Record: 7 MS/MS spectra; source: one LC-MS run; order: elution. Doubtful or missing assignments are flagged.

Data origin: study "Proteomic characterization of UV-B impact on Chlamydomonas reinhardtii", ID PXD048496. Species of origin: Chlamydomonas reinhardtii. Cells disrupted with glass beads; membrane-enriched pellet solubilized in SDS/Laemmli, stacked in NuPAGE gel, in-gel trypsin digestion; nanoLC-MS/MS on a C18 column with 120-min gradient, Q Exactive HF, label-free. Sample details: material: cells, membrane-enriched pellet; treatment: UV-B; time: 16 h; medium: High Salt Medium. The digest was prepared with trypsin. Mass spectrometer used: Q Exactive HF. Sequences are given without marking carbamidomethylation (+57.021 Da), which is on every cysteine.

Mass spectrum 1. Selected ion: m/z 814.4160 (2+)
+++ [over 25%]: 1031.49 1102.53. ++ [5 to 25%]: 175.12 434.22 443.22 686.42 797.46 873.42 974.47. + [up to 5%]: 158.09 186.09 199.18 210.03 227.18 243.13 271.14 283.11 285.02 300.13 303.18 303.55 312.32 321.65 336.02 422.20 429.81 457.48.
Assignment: LIANNAGTN[Ammonia-loss]GSVVMQR 70%
Measured neutral mass: 1626.817 Da
Peak assignments: 158.09: y1-17, 175.12: y1, 186.09: int AN, 199.18: a2, 227.18: b2, 300.13: int ANN, 303.18: y2, 434.22: y3, 873.42: y8, 974.47: y9, 1031.49: y10, 1102.53: y11

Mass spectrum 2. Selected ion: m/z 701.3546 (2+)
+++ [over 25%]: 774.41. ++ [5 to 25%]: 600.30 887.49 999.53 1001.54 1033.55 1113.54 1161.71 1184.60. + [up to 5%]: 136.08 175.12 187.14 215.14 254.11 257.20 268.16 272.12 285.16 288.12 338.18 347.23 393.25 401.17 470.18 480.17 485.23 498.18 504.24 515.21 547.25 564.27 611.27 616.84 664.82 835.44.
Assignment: [Formyl]-KDENIPLPEYR 80%; K[Formyl]DENIPLPEYR 5%
The fragments leave the site open.
Measured neutral mass: 1400.695 Da
Peak assignments (best match): 136.08: immonium Y, 175.12: y1, 254.11: b2-18, 272.12: b2, 338.18: y2, 401.17: b3, 498.18: b4-17, 515.21: b4, 547.25: y4-17, 564.27: y4, 600.30: int PLPEY, 611.27: b5-17, 774.41: y6, 887.49: y7, 1001.54: y8

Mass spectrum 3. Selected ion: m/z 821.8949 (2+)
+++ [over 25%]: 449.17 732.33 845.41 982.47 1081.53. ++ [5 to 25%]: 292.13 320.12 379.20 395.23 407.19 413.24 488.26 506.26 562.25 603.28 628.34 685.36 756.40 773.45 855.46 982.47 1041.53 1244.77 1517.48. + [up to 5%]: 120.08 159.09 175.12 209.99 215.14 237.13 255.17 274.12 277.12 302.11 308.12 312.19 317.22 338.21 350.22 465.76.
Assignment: [Formyl]-GSFEIVHIEDAAGNR 85%
Error: +0.3 ppm; Measured neutral mass: 1641.775 Da; Order not shown by the fragments: G1-F3, A11-N14
Peak assignments: 120.08: immonium F, 175.12: y1, 237.13: int VH, 277.12: int FE, 292.13: a3, 302.11: b3-18, 320.12: b3, 350.22: int IVH, 449.17: b4, 488.26: y5, 562.25: b5, 603.28: y6, 732.33: y7, 845.41: y8, 982.47: y9, 1081.53: y10

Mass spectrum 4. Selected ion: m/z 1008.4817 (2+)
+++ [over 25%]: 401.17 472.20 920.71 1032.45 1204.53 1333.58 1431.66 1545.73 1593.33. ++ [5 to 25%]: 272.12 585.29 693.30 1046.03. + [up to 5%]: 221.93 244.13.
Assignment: [Formyl]-GSVEAIVQATPDEVSSENR 40%
Measured neutral mass: 2014.949 Da
Peak assignments: 244.13: a3, 272.12: b3, 401.17: b4, 472.20: b5, 585.29: b6, 1032.45: y9, 1204.53: y11, 1431.66: y13

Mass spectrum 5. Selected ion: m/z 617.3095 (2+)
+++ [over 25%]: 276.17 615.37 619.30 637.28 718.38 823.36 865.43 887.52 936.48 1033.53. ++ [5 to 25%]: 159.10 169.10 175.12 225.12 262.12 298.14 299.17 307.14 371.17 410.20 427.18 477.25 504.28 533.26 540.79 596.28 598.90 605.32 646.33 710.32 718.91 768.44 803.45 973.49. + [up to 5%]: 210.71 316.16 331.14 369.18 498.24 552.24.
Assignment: [Formyl]-TAPAFVDLDTR 85%
Error: +0.6 ppm; Measured neutral mass: 1232.604 Da; Order not shown by the fragments: T1-A2, L8-D9
Peak assignments: 169.10: int AP, 175.12: y1, 276.17: y2, 298.14: b3, 316.16: int PAF, 369.18: b4, 504.28: y4, 619.30: y5, 718.38: y6, 865.43: y7, 936.48: y8, 1033.53: y9

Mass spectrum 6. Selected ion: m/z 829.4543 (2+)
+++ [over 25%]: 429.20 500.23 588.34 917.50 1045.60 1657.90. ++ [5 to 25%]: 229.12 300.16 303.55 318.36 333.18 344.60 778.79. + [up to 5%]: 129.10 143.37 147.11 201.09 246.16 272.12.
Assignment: [Formyl]-TVAEAIKESIAAIGEK 90%
Error: +0.4 ppm; Measured neutral mass: 1656.894 Da; Order not shown by the fragments: T1-V2, E8-I10, A11-I13, G14-E15
Peak assignments: 129.10: y1-18, 147.11: y1, 201.09: int AE, 229.12: b2, 272.12: int AEA, 300.16: b3, 333.18: y3, 429.20: b4, 500.23: b5, 588.34: y6, 917.50: y9, 1045.60: y10, 1657.90: precursor

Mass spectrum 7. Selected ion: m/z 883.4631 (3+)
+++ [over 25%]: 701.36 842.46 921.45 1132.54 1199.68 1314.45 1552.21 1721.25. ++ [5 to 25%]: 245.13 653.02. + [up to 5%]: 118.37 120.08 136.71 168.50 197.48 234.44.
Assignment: [Formyl]-LPPHEVGYPGGVFAPFIPGDLAELK 35%
Measured neutral mass: 2647.367 Da
Peak assignments: 120.08: immonium F, 245.13: int PF, 701.36: b6, 842.46: y8, 921.45: b8, 1132.54: b11, 1199.68: y11